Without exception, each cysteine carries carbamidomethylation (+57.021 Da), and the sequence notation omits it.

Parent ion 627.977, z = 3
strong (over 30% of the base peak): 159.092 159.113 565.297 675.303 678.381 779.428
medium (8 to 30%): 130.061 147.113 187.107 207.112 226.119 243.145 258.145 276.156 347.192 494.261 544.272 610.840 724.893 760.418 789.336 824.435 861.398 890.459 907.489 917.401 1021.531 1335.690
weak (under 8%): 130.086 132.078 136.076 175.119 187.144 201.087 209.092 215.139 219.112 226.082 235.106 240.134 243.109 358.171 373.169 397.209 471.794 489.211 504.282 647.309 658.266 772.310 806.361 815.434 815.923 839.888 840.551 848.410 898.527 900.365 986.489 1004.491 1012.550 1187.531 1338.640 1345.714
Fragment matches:
m/z 130.086: y1-NH3
m/z 147.113: y1
m/z 159.092: immonium W
m/z 159.113: a2
m/z 187.107: b2
m/z 187.144: int TL-CO
m/z 201.087: int AE
m/z 215.139: int TL
m/z 219.112: int AF
m/z 243.109: int NQ
m/z 243.145: int NK
m/z 258.145: y2-H2O
m/z 276.156: y2
m/z 347.192: y3
m/z 358.171: int NKD
m/z 489.211: int NKDM
m/z 494.261: y4
m/z 544.272: b5
m/z 565.297: y5
m/z 678.381: y6
m/z 779.428: y7
m/z 848.410: y14²⁺
m/z 861.398: b7
m/z 890.459: y8-NH3
m/z 907.489: y8
m/z 1021.531: y9
m/z 1338.640: y11
Putative peptide: SVNKDMWNQTLAFAEK (99%)
Calculated monoisotopic mass: 1880.9091 Da
Matched intensity: 65%
Bonds covered: 11 of 15
Neutral mass: 1880.909 Da
Order not fixed by the main ion series: S1-V2, N3-D5, M6-W7

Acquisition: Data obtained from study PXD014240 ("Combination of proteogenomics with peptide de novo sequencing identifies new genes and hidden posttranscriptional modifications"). The sample material stems from Sordaria macrospora. Proteins were subjected to digestion with trypsin.